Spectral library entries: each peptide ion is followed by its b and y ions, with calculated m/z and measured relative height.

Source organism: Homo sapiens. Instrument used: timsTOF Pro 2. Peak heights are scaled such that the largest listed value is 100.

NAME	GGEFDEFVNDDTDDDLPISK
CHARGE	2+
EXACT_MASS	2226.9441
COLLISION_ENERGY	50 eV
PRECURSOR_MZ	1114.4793
peak	Mass	rel. int. [%]	annotation
1	444.282	100	y4
2	557.366	43	y5
3	635.231	50	b6
4	672.393	34	y6
5	782.299	60	b7
6	787.420	60	y7
7	881.368	66	b8
8	902.447	27	y8
9	995.411	43	b9
10	1003.494	29	y9
11	1118.521	64	y10
12	1347.591	44	y12
13	1446.659	65	y13

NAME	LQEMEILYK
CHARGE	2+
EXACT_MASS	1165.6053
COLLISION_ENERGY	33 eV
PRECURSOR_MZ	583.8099
peak	Mass	rel. int. [%]	annotation
1	310.176	50	y2
2	371.193	79	b3
3	423.260	44	y3
4	536.344	61	y4
5	665.387	34	y5
6	796.427	100	y6
7	857.444	47	b7
8	925.470	52	y7
9	1053.529	56	y8

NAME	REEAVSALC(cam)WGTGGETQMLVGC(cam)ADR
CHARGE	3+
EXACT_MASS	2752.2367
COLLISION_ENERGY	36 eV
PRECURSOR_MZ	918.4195
peak	Mass	rel. int. [%]	annotation
1	361.183	33	y3
2	428.730	56	b8 2+
3	508.745	45	b9 2+
4	521.214	67	y4
5	525.247	55	y9 2+
6	578.235	100	y5
7	585.299	85	b5
8	601.785	36	b10 2+
9	672.331	29	b6
10	677.304	39	y6
11	680.819	79	b12 2+
12	743.368	37	b7
13	747.837	56	y14 2+
14	776.348	18	y15 2+
15	790.388	27	y7
16	802.362	41	b15 2+
17	852.886	31	b16 2+
18	856.452	36	b8
19	921.428	22	y8
20	949.403	37	y17 2+
21	982.435	33	b18 2+
22	1016.483	10	b9
23	1038.978	35	b19 2+
24	1088.512	44	b20 2+
25	1117.022	30	b21 2+
26	1134.514	39	y21 2+
27	1150.534	46	y10
28	1202.562	31	b10
29	1259.584	32	b11
30	1336.598	34	y12

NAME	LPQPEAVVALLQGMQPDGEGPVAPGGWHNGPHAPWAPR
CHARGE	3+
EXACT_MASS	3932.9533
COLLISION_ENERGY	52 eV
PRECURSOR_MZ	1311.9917
peak	Mass	rel. int. [%]	annotation
1	565.298	34	b5
2	697.378	35	y6
3	735.404	36	b7
4	818.898	100	y15 2+
5	834.472	35	b8
6	854.416	44	y16 2+
7	905.509	48	b9
8	931.490	26	y8
9	988.511	17	y9
10	1018.593	18	b10
11	1338.120	54	y26 2+

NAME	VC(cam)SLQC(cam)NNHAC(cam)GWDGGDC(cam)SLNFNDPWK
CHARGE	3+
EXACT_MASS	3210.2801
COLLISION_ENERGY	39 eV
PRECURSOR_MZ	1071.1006
peak	Mass	rel. int. [%]	annotation
1	260.106	66	b2
2	347.138	29	b3
3	430.245	31	y3
4	588.281	49	b5
5	659.315	100	y5
6	806.383	71	y6
7	851.830	52	b14 2+
8	880.340	11	b15 2+
9	920.426	11	y7
10	966.365	31	b17 2+
11	1033.510	12	y8
12	1049.923	25	y18 2+
13	1118.452	12	y19 2+
14	1120.542	63	y9
15	1146.438	43	b20 2+
16	1175.474	31	y20 2+
17	1391.529	29	b24 2+
18	1476.598	41	y25 2+
19	1533.094	46	b26 2+

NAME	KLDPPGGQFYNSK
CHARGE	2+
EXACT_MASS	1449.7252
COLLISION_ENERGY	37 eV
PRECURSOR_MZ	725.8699
peak	Mass	rel. int. [%]	annotation
1	357.213	100	b3
2	454.266	39	b4
3	511.251	29	y4
4	551.319	11	b5
5	940.489	55	b9
6	997.474	50	y9
7	1094.526	40	y10
8	1103.552	14	b10

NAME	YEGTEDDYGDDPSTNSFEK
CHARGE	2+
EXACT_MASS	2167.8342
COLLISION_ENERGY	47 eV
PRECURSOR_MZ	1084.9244
peak	Mass	rel. int. [%]	annotation
1	276.155	56	y2
2	350.135	62	b3
3	451.182	61	b4
4	510.256	89	y4
5	624.299	85	y5
6	810.279	53	b7
7	909.431	57	y8
8	973.342	62	b8
9	1024.458	28	y9
10	1145.391	58	b10
11	1196.507	100	y11

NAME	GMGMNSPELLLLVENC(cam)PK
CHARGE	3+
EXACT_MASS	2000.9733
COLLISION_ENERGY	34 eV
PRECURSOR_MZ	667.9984
peak	Mass	rel. int. [%]	annotation
1	404.196	67	y3
2	518.239	62	y4
3	578.206	9	b6
4	647.282	100	y5
5	712.895	49	y12 2+
6	746.350	92	y6
7	804.302	21	b8
8	859.434	46	y7
9	907.463	32	y16 2+
10	917.386	42	b9
11	972.518	47	y8
12	1030.470	31	b10
13	1085.602	42	y9
14	1143.554	12	b11

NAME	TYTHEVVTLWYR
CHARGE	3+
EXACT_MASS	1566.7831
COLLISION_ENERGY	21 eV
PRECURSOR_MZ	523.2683
peak	Mass	rel. int. [%]	annotation
1	262.634	59	y3 2+
2	265.118	33	b2
3	316.637	52	b5 2+
4	319.176	16	y4 2+
5	338.182	49	y2
6	415.706	21	b7 2+
7	466.230	55	b8 2+
8	503.225	19	b4
9	524.262	44	y3
10	533.290	36	y8 2+
11	632.267	17	b5
12	637.346	34	y4
13	652.343	35	y10 2+
14	731.336	30	b6
15	733.875	36	y11 2+
16	738.393	100	y5
17	830.404	20	b7
18	837.462	34	y6
19	931.452	29	b8
20	1044.536	30	b9
21	1065.573	18	y8

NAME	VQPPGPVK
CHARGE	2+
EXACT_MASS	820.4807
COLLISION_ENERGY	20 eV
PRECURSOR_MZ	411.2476
peak	Mass	rel. int. [%]	annotation
1	325.187	8	b3
2	343.234	12	y3
3	422.240	11	b4
4	497.308	10	y5
5	594.361	100	y6
6	675.382	6	b7